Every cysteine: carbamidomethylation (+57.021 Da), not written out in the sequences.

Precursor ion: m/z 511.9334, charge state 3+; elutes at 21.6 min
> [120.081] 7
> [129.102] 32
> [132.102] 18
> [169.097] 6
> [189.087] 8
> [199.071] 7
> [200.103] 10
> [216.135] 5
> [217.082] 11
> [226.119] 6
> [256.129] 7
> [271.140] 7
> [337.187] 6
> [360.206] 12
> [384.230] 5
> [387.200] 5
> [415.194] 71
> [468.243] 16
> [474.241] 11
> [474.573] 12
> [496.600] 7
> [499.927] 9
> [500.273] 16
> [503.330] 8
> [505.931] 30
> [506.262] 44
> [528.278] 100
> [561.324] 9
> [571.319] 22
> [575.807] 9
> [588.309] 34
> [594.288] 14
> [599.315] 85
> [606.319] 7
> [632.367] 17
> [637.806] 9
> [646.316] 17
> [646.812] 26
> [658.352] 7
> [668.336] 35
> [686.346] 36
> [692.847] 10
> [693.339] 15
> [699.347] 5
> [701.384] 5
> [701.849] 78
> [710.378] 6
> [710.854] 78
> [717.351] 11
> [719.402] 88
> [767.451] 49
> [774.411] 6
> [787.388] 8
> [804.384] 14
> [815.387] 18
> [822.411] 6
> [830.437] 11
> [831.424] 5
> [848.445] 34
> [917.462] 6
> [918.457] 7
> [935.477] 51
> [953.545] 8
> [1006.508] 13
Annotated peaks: 132.102 (y1+ +L); 503.330 (y4+ +RSK); 632.367 (y5+ +E); 719.402 (y6+ +S); 360.206 (y6++); 848.445 (y7+ +E); 935.477 (y8+ +S); 468.243 (y8++); 1006.508 (y9+ +A); 415.194 (b3+ +REE); 528.278 (b4+ +L); 599.315 (b5+ +A); 686.346 (b6+ +S); 815.387 (b7+ +E); 594.288 (b10++ +SER); 637.806 (b11++ +S); 701.849 (b12++ +K); 830.437 (y7-H2O+); 831.424 (y7-NH3+); 917.462 (y8-H2O+); 918.457 (y8-NH3+); 256.129 (b4-NH3++); 668.336 (b6-H2O+); 692.847 (b12-H2O++); 693.339 (b12-NH3++); 387.200 (a3+); 571.319 (a5+); 658.352 (a6+); 505.931 (precursor-H2O+++); 506.262 (precursor-NH3+++); 189.087 (int. SE-CO); 199.071 (int. SE-H2O); 216.135 (int. SK); 217.082 (int. SE)
Potential peptides:
1. REELASESERSKL	0.99
Explained intensity: 68%
Cleavages seen: 10 of 12
Neutral mass: 1532.778 Da

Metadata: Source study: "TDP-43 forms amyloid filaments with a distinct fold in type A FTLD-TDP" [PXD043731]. Species of origin: Homo sapiens. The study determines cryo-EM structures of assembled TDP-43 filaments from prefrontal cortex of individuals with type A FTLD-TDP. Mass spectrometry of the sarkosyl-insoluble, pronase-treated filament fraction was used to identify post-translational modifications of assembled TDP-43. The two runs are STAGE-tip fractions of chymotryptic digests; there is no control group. Peptides were produced with chymotrypsin as the protease. MS2 spectra: HCD, acquired on Orbitrap Eclipse.